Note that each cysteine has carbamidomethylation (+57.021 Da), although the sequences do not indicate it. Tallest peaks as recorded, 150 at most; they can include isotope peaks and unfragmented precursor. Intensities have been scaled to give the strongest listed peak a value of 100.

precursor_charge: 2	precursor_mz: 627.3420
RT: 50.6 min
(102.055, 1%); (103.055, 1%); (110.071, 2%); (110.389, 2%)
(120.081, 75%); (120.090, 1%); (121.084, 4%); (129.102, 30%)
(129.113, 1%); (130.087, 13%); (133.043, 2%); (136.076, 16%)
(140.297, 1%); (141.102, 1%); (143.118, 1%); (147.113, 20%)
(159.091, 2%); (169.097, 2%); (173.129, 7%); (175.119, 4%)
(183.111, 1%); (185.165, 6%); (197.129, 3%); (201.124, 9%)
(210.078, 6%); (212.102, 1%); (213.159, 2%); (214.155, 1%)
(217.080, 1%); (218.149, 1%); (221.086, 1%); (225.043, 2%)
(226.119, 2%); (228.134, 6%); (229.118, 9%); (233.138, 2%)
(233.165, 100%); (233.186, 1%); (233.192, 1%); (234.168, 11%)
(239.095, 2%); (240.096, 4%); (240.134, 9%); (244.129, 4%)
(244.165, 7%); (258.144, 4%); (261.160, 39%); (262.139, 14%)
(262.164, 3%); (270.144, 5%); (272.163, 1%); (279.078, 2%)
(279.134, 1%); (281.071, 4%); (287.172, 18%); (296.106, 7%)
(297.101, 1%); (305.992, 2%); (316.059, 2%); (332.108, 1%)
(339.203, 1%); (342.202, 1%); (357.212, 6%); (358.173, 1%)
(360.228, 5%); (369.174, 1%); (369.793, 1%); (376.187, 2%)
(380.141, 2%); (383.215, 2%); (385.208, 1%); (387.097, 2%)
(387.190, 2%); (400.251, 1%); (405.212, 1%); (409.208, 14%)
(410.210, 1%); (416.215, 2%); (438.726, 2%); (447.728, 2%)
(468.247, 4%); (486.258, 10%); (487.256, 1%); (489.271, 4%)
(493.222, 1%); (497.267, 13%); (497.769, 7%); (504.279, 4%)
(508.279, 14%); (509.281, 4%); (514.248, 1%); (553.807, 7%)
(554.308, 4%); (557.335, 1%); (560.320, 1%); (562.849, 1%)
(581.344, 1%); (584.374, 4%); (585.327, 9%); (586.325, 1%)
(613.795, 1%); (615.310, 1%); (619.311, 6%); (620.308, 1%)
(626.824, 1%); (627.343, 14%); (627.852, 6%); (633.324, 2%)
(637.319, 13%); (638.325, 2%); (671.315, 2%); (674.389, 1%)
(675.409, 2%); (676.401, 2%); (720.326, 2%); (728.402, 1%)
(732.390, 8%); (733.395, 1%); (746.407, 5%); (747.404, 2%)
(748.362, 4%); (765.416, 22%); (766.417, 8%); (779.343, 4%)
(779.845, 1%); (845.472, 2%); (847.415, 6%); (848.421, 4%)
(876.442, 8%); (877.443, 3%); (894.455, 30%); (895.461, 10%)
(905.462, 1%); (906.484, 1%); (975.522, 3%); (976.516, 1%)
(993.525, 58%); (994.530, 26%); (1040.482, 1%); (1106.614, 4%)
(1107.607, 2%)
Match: FIVEKEVFDK - 99%
Modified residues: none; Chemical formula: C60H92N12O17; Precursor mass error: -0.7 ppm; Intensity explained: 75%; From protein: Phenylalanyl-tRNA synthetase beta chain (CD630_17640, Q186X2); Taxon: Clostridioides difficile
Annotation:
mz,ion
147.113,y1
262.139,y2
409.208,y3
508.279,y4
637.319,y5
765.416,y6
383.215,y6²⁺
894.455,y7
447.728,y7²⁺
993.525,y8
497.267,y8²⁺
1106.614,y9
553.807,y9²⁺
261.160,b2
360.228,b3
489.271,b4
746.407,b6
845.472,b7
129.102,y1-H2O
130.087,y1-NH3
244.129,y2-H2O
619.311,y5-H2O
876.442,y7-H2O
438.726,y7-H2O²⁺
728.402,b6-H2O
975.522,b8-NH3
233.165,a2
627.343,parent²⁺
185.165,int IV-CO
201.124,int VE-CO
213.159,int IV
229.118,int VE
240.134,int EK-H2O
258.144,int EK
339.203,int VEK-H2O
342.202,int IVE
357.212,int VEK
369.174,int EKE-H2O
376.187,int EVF
387.190,int EKE
486.258,int VEKE
504.279,int KEVF
102.055,E immonium
120.081,F immonium
121.084,F immonium isotope
234.168,a2 isotope
262.164,b2 isotope
410.210,y3 isotope
497.769,y8²⁺ isotope
509.281,y4 isotope
554.308,y9²⁺ isotope
638.325,y5 isotope
766.417,y6 isotope
877.443,y7-H2O isotope
895.461,y7 isotope
994.530,y8 isotope

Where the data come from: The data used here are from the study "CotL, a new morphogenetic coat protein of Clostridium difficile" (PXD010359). Source species: Clostridioides difficile 630. Conditions of this sample: strain: 630; material: spores; extract: total spore proteins, urea 8 M. The protease used was trypsin. MS/MS on Q Exactive HF, fragmentation by HCD.